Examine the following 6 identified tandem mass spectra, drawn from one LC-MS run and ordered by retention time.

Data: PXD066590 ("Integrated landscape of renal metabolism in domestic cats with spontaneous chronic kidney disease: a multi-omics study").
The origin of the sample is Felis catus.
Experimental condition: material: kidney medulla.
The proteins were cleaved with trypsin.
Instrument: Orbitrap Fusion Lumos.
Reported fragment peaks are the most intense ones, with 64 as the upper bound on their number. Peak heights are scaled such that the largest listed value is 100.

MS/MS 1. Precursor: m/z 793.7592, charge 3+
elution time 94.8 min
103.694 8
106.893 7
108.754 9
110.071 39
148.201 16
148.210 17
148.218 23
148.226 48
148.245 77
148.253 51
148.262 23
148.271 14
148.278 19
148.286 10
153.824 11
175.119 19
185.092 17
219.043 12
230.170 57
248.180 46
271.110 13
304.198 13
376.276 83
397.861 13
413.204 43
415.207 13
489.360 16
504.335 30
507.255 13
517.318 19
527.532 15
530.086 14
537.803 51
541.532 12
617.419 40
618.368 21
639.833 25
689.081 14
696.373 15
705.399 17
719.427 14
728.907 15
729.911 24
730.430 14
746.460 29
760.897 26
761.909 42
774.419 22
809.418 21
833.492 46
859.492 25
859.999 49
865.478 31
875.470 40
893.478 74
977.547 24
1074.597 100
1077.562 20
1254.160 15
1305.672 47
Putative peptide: (+229.16)-LSSTSSTPSLDPGSSELQK(+229.16) - very high, 99%
Precursor mass error: -1.0 ppm
Peak identities:
103.694 8 = unassigned
106.893 7 = unassigned
108.754 9 = unassigned
110.071 39 = unassigned
148.201 16 = unassigned
148.210 17 = unassigned
148.218 23 = unassigned
148.226 48 = unassigned
148.245 77 = unassigned
148.253 51 = unassigned
148.262 23 = unassigned
148.271 14 = unassigned
148.278 19 = unassigned
148.286 10 = unassigned
153.824 11 = unassigned
175.119 19 = unassigned
185.092 17 = unassigned
219.043 12 = unassigned
230.170 57 = whole tag
248.180 46 = unassigned
271.110 13 = unassigned
304.198 13 = unassigned
376.276 83 = y1+
397.861 13 = unassigned
413.204 43 = int. PSLD
415.207 13 = unassigned
489.360 16 = unassigned
504.335 30 = y2+
507.255 13 = unassigned
517.318 19 = b3+
527.532 15 = unassigned
530.086 14 = unassigned
537.803 51 = y8++
541.532 12 = unassigned
617.419 40 = y3+
618.368 21 = b4+
639.833 25 = unassigned
689.081 14 = unassigned
696.373 15 = unassigned
705.399 17 = b5+
719.427 14 = unassigned
728.907 15 = unassigned
729.911 24 = unassigned
730.430 14 = unassigned
746.460 29 = y4+
760.897 26 = unassigned
761.909 42 = unassigned
774.419 22 = b6-H2O+
809.418 21 = unassigned
833.492 46 = y5+
859.492 25 = unassigned
859.999 49 = unassigned
865.478 31 = a7+
875.470 40 = b7-H2O+
893.478 74 = b7+
977.547 24 = y7+
1074.597 100 = y8+
1077.562 20 = b9+
1254.160 15 = unassigned
1305.672 47 = b11+

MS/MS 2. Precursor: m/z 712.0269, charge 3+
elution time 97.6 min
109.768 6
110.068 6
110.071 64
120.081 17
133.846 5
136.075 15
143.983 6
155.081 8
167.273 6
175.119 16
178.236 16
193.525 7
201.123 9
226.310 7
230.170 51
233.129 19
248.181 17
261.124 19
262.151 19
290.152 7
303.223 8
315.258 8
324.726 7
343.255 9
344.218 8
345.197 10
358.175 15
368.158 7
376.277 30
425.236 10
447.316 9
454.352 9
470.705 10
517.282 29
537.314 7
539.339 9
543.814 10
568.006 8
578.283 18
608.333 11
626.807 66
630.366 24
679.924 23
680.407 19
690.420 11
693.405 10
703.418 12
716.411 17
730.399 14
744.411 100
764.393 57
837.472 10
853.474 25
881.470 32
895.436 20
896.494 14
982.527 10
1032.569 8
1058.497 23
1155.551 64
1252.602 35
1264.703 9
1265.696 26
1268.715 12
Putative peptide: (+229.16)-DATLNHPPYMPYLESR at M+1 - very high, 99%
Peak identities:
109.768 6 = unassigned
110.068 6 = unassigned
110.071 64 = immonium H
120.081 17 = unassigned
133.846 5 = unassigned
136.075 15 = immonium Y
143.983 6 = unassigned
155.081 8 = unassigned
167.273 6 = unassigned
175.119 16 = y1+
178.236 16 = unassigned
193.525 7 = unassigned
201.123 9 = unassigned
226.310 7 = unassigned
230.170 51 = whole tag
233.129 19 = int. PY-CO
248.181 17 = unassigned
261.124 19 = int. PY
262.151 19 = y2+
290.152 7 = unassigned
303.223 8 = unassigned
315.258 8 = unassigned
324.726 7 = unassigned
343.255 9 = unassigned
344.218 8 = unassigned
345.197 10 = b1+
358.175 15 = int. PPY
368.158 7 = unassigned
376.277 30 = unassigned
425.236 10 = unassigned
447.316 9 = unassigned
454.352 9 = unassigned
470.705 10 = unassigned
517.282 29 = b3+
537.314 7 = unassigned
539.339 9 = unassigned
543.814 10 = unassigned
568.006 8 = unassigned
578.283 18 = y9++
608.333 11 = unassigned
626.807 66 = y10++
630.366 24 = b4+
679.924 23 = unassigned
680.407 19 = unassigned
690.420 11 = unassigned
693.405 10 = unassigned
703.418 12 = unassigned
716.411 17 = a5+
730.399 14 = unassigned
744.411 100 = b5+
764.393 57 = y6+
837.472 10 = unassigned
853.474 25 = a6+
881.470 32 = b6+
895.436 20 = y7+
896.494 14 = unassigned
982.527 10 = unassigned
1032.569 8 = unassigned
1058.497 23 = y8+
1155.551 64 = y9+
1252.602 35 = y10+
1264.703 9 = unassigned
1265.696 26 = unassigned
1268.715 12 = unassigned

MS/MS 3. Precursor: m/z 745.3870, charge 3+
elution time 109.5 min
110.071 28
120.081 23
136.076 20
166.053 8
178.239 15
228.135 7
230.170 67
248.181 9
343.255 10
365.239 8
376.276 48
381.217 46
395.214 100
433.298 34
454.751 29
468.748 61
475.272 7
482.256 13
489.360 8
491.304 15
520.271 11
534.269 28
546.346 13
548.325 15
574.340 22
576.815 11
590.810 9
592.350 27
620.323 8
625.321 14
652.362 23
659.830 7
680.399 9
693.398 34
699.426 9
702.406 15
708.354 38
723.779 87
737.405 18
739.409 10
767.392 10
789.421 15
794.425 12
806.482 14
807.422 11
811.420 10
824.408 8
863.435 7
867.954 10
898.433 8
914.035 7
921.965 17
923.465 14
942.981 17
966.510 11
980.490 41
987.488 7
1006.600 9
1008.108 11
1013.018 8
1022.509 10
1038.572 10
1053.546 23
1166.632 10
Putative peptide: (+229.16)-HDLGHFMLSC(+57.02)LTTDK(+229.16) at M+1 - very high, 99%
Peak identities:
110.071 28 = immonium H
120.081 23 = immonium F
136.076 20 = unassigned
166.053 8 = unassigned
178.239 15 = unassigned
228.135 7 = unassigned
230.170 67 = whole tag
248.181 9 = unassigned
343.255 10 = unassigned
365.239 8 = unassigned
376.276 48 = y1+
381.217 46 = unassigned
395.214 100 = b5++
433.298 34 = unassigned
454.751 29 = unassigned
468.748 61 = b6++
475.272 7 = unassigned
482.256 13 = b2+
489.360 8 = unassigned
491.304 15 = y2+
520.271 11 = unassigned
534.269 28 = b7++
546.346 13 = unassigned
548.325 15 = unassigned
574.340 22 = y3-H2O+
576.815 11 = unassigned
590.810 9 = b8++
592.350 27 = y3+
620.323 8 = unassigned
625.321 14 = b9-H2O++
652.362 23 = b4+
659.830 7 = unassigned
680.399 9 = unassigned
693.398 34 = y4+
699.426 9 = unassigned
702.406 15 = unassigned
708.354 38 = unassigned
723.779 87 = unassigned
737.405 18 = unassigned
739.409 10 = unassigned
767.392 10 = unassigned
789.421 15 = b5+
794.425 12 = unassigned
806.482 14 = y5+
807.422 11 = unassigned
811.420 10 = unassigned
824.408 8 = unassigned
863.435 7 = unassigned
867.954 10 = unassigned
898.433 8 = unassigned
914.035 7 = unassigned
921.965 17 = unassigned
923.465 14 = unassigned
942.981 17 = unassigned
966.510 11 = y6+
980.490 41 = unassigned
987.488 7 = unassigned
1006.600 9 = unassigned
1008.108 11 = unassigned
1013.018 8 = unassigned
1022.509 10 = unassigned
1038.572 10 = unassigned
1053.546 23 = y7+
1166.632 10 = y8+

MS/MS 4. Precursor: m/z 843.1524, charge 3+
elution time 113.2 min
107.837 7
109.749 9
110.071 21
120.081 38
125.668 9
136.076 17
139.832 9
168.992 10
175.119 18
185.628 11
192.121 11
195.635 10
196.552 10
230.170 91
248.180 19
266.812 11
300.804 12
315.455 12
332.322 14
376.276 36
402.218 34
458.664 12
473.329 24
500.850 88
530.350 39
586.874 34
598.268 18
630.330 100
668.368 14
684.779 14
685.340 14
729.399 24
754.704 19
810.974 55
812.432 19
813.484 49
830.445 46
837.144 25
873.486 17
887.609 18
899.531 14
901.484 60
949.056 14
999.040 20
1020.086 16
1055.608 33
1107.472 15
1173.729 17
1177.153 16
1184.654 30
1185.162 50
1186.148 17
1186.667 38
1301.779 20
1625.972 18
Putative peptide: (+229.16)-GDLDVTAPNLEGDLK(+229.16)GPK(+229.16) at M+1 - very high, 99%
Peak identities:
107.837 7 = unassigned
109.749 9 = unassigned
110.071 21 = unassigned
120.081 38 = unassigned
125.668 9 = unassigned
136.076 17 = unassigned
139.832 9 = unassigned
168.992 10 = unassigned
175.119 18 = unassigned
185.628 11 = unassigned
192.121 11 = unassigned
195.635 10 = unassigned
196.552 10 = unassigned
230.170 91 = whole tag
248.180 19 = unassigned
266.812 11 = unassigned
300.804 12 = unassigned
315.455 12 = unassigned
332.322 14 = unassigned
376.276 36 = y1+
402.218 34 = b2+
458.664 12 = unassigned
473.329 24 = y2+
500.850 88 = y5++
530.350 39 = y3+
586.874 34 = y7++
598.268 18 = unassigned
630.330 100 = b4+
668.368 14 = unassigned
684.779 14 = unassigned
685.340 14 = unassigned
729.399 24 = b5+
754.704 19 = unassigned
810.974 55 = unassigned
812.432 19 = b6-H2O+
813.484 49 = y11++
830.445 46 = b6+
837.144 25 = precursor-NH3+++
873.486 17 = a7+
887.609 18 = y4+
899.531 14 = y13++
901.484 60 = b7+
949.056 14 = y14++
999.040 20 = unassigned
1020.086 16 = unassigned
1055.608 33 = unassigned
1107.472 15 = unassigned
1173.729 17 = unassigned
1177.153 16 = unassigned
1184.654 30 = unassigned
1185.162 50 = unassigned
1186.148 17 = unassigned
1186.667 38 = unassigned
1301.779 20 = y8+
1625.972 18 = y11+

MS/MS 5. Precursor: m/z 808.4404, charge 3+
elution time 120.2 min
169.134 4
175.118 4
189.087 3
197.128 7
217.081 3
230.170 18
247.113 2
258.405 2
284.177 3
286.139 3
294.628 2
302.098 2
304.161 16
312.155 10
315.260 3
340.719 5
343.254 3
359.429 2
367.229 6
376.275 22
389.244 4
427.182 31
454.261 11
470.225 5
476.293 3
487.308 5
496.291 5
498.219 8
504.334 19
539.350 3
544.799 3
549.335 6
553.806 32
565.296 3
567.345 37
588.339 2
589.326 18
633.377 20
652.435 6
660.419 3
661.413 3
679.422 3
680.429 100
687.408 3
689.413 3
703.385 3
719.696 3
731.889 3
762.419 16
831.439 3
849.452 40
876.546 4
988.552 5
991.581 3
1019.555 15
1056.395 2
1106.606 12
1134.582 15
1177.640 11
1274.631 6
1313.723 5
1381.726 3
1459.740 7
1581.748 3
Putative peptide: (+229.16)-HSLLPVDDAINGLSEEQK(+229.16) - very high, 99%
Precursor mass error: -4.8 ppm
Peak identities:
169.134 4 = int. PV-CO
175.118 4 = unassigned
189.087 3 = int. SE-CO
197.128 7 = int. PV
217.081 3 = int. SE
230.170 18 = whole tag
247.113 2 = unassigned
258.405 2 = unassigned
284.177 3 = b3++
286.139 3 = unassigned
294.628 2 = unassigned
302.098 2 = int. DDA
304.161 16 = unassigned
312.155 10 = int. PVD
315.260 3 = unassigned
340.719 5 = b4++
343.254 3 = unassigned
359.429 2 = unassigned
367.229 6 = b1+
376.275 22 = y1+
389.244 4 = b5++
427.182 31 = int. PVDD
454.261 11 = b2+
470.225 5 = unassigned
476.293 3 = unassigned
487.308 5 = y2-NH3+
496.291 5 = b7++
498.219 8 = int. PVDDA
504.334 19 = y2+
539.350 3 = a3+
544.799 3 = b8-H2O++
549.335 6 = b3-H2O+
553.806 32 = b8++
565.296 3 = unassigned
567.345 37 = b3+
588.339 2 = unassigned
589.326 18 = b9++
633.377 20 = y3+
652.435 6 = a4+
660.419 3 = unassigned
661.413 3 = unassigned
679.422 3 = unassigned
680.429 100 = b4+
687.408 3 = unassigned
689.413 3 = unassigned
703.385 3 = unassigned
719.696 3 = unassigned
731.889 3 = unassigned
762.419 16 = y4+
831.439 3 = y5-H2O+
849.452 40 = y5+
876.546 4 = b6+
988.552 5 = unassigned
991.581 3 = b7+
1019.555 15 = y7+
1056.395 2 = unassigned
1106.606 12 = b8+
1134.582 15 = unassigned
1177.640 11 = b9+
1274.631 6 = unassigned
1313.723 5 = unassigned
1381.726 3 = unassigned
1459.740 7 = unassigned
1581.748 3 = unassigned

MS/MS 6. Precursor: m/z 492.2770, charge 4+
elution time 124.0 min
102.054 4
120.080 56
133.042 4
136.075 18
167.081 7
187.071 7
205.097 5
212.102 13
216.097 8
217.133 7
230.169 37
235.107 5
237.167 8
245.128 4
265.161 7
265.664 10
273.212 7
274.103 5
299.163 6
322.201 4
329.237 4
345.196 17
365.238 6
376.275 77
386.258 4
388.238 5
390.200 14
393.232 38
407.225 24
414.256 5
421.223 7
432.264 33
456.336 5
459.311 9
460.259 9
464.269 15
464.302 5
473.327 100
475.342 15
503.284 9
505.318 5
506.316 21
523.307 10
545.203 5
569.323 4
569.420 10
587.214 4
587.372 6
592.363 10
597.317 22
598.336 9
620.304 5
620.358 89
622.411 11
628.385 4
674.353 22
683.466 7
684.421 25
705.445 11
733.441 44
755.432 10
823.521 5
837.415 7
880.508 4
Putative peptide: (+229.16)-YLNIFGESQPNPK(+229.16) at M+1 - very high, 99%
Peak identities:
102.054 4 = immonium E
120.080 56 = immonium F
133.042 4 = unassigned
136.075 18 = immonium Y
167.081 7 = unassigned
187.071 7 = int. GE
205.097 5 = int. FG
212.102 13 = int. PN
216.097 8 = int. SQ
217.133 7 = unassigned
230.169 37 = whole tag
235.107 5 = unassigned
237.167 8 = y2++
245.128 4 = unassigned
265.161 7 = unassigned
265.664 10 = unassigned
273.212 7 = unassigned
274.103 5 = int. GES
299.163 6 = unassigned
322.201 4 = unassigned
329.237 4 = unassigned
345.196 17 = unassigned
365.238 6 = a1+
376.275 77 = y1+
386.258 4 = unassigned
388.238 5 = unassigned
390.200 14 = unassigned
393.232 38 = b1+
407.225 24 = unassigned
414.256 5 = unassigned
421.223 7 = unassigned
432.264 33 = unassigned
456.336 5 = unassigned
459.311 9 = unassigned
460.259 9 = unassigned
464.269 15 = unassigned
464.302 5 = unassigned
473.327 100 = y2+
475.342 15 = unassigned
503.284 9 = unassigned
505.318 5 = unassigned
506.316 21 = b2+
523.307 10 = unassigned
545.203 5 = unassigned
569.323 4 = unassigned
569.420 10 = unassigned
587.214 4 = unassigned
587.372 6 = y3+
592.363 10 = a3+
597.317 22 = unassigned
598.336 9 = unassigned
620.304 5 = unassigned
620.358 89 = b3+
622.411 11 = unassigned
628.385 4 = unassigned
674.353 22 = unassigned
683.466 7 = unassigned
684.421 25 = y4+
705.445 11 = a4+
733.441 44 = b4+
755.432 10 = unassigned
823.521 5 = unassigned
837.415 7 = unassigned
880.508 4 = b5+